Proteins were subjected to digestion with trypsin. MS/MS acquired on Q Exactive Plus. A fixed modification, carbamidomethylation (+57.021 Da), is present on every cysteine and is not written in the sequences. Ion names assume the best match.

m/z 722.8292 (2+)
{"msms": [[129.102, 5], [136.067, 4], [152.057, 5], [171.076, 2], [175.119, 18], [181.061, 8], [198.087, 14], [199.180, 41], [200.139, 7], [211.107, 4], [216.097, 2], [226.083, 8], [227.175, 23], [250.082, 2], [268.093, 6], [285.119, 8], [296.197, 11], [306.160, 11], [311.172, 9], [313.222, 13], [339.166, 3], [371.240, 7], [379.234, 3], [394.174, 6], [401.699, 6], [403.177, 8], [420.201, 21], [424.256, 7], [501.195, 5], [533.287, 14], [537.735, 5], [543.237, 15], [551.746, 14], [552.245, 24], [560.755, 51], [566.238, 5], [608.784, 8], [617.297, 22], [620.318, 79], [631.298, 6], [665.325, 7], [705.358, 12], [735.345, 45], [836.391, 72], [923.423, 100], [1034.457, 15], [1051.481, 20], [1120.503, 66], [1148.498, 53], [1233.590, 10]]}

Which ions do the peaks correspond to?
175.119: y1
306.160: y2
420.201: y3
533.287: y4
620.318: y5
735.345: y6
836.391: y7
923.423: y8
1051.481: y9
227.175: b2
394.174: b3
403.177: y3-NH3
1034.457: y9-NH3
1120.503: y10-H3PO4
560.755: y10-H3PO4++
1233.590: y11-H3PO4
617.297: y11-H3PO4++
296.197: b3-H3PO4
424.256: b4-H3PO4
199.180: a2
198.087: int. QS-H2O
216.097: int. QS

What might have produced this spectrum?
  ILS[Phospho]QSTDSLNMR	99%